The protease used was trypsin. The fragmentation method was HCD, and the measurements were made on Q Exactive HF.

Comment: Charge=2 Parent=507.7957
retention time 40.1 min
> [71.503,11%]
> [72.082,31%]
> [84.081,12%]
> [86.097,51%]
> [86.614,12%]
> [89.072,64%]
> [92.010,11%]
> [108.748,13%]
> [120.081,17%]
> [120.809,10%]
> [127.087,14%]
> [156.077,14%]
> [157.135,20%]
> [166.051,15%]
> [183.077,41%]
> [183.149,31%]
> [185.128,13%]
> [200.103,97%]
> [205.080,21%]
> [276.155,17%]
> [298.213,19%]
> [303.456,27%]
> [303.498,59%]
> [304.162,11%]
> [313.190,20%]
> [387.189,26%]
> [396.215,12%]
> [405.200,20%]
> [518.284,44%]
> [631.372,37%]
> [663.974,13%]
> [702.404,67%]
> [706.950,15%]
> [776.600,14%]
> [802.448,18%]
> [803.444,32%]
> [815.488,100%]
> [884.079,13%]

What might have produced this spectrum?
AQLALIEEK [99%]

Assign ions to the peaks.
K-NH3 immonium 84.081, L/I immonium 86.097, internal LA-CO 157.135, b2-NH3 183.077, internal LA 185.128, b2 200.103, y2 276.155, internal LAL 298.213, b3 313.190, y3-H2O 387.189, y3 405.200, y4 518.284, y5 631.372, y6 702.404, y7 815.488

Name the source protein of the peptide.
GM09977p (anon-WO0172774.138, Q9VSC5), residues 133 to 141 (not unique: other genes encoding it, 1).

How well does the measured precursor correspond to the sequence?
Calculation gives m/z 507.7951, hence an error of +1.1 ppm.

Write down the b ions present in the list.
b2 and b3.